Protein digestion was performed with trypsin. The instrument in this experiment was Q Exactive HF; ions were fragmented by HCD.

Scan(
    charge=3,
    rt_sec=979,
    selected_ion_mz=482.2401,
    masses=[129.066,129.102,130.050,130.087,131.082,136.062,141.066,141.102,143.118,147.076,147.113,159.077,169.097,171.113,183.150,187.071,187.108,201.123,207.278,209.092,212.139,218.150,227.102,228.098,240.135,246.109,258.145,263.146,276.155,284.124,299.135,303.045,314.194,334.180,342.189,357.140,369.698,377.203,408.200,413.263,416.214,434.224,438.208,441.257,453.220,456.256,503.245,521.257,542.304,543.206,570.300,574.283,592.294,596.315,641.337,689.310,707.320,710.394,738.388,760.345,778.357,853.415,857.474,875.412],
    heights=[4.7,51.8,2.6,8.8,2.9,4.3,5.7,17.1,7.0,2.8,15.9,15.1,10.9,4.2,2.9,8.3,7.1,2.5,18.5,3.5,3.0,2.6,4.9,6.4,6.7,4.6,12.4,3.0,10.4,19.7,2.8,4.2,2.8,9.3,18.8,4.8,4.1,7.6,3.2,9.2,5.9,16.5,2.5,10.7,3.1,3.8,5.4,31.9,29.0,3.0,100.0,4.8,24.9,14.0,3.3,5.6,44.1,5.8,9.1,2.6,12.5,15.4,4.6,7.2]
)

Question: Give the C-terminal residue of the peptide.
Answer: K, lysine.

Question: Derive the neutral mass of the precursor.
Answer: Subtract 1.00728 from the m/z and multiply the result by 3: 1443.698 Da.

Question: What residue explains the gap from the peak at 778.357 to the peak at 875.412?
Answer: The match is proline (P): gap 97.055, residue mass 97.053.

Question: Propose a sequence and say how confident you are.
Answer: GGARVEPADASGTEK - firm

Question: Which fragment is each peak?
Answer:
  129.066 internal-GA
  129.102 y1-H2O+
  130.087 y1-NH3+
  131.082 internal-AS-CO
  141.066 internal-AS-H2O
  141.102 internal-PA-CO
  147.113 y1+
  159.077 internal-AS
  169.097 internal-PA
  187.071 internal-AD
  209.092 internal-EP-H2O
  227.102 internal-EP
  228.098 internal-SGT-H2O
  246.109 internal-SGT
  258.145 y2-H2O+
  276.155 y2+
  284.124 internal-PAD
  314.194 a4+
  334.180 b7++
  342.189 b4+
  369.698 b8++
  377.203 y3+
  413.263 a5+
  416.214 y4-H2O+
  434.224 y4+
  438.208 y9++
  441.257 b5+
  456.256 internal-ARVE
  503.245 y5-H2O+
  521.257 y5+
  542.304 a6+
  570.300 b6+
  574.283 y6-H2O+
  592.294 y6+
  689.310 y7-H2O+
  707.320 y7+
  710.394 a8+
  738.388 b8+
  760.345 y8-H2O+
  778.357 y8+
  853.415 b9+
  875.412 y9+